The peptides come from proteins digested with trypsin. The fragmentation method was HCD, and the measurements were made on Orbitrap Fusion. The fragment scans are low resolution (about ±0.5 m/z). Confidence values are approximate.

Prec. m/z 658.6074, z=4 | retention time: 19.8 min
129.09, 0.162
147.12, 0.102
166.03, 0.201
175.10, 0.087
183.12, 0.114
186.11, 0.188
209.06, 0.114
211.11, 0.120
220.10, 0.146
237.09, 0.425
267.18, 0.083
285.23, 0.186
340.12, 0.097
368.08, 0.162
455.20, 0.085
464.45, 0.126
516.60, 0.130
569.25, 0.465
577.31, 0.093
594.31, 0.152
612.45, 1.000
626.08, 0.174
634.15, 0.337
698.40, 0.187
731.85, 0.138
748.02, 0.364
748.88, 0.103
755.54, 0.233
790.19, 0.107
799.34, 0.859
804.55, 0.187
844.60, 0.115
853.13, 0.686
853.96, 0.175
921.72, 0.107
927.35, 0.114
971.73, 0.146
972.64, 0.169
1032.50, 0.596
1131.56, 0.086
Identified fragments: [(129.09, "y1-H2O"), (147.12, "y1"), (209.06, "a2"), (237.09, "b2"), (340.12, "a3"), (368.08, "b3"), (464.45, "b8²⁺ or b13-H2O³⁺"), (569.25, "b10²⁺ or y16³⁺"), (577.31, "y5-NH3"), (594.31, "y5"), (612.45, "y11²⁺"), (698.40, "y13²⁺"), (731.85, "y20³⁺"), (748.02, "y14²⁺"), (755.54, "y21³⁺"), (790.19, "b7"), (799.34, "y22³⁺"), (804.55, "y15²⁺"), (853.13, "y16²⁺"), (921.72, "y17²⁺"), (927.35, "b8")]
Proposed sequence: VHMAHITHPLVGDPVYGGRPRPPK
Confidence in the match: 0.99
Could also be: none
Modifications: none; Elemental formula: C119H187N37O29S; Calculated mass: 2630.4016 Da; Precursor error: -0.4 ppm; Bond coverage: 11 of 23; Neutral mass: 2630.400 Da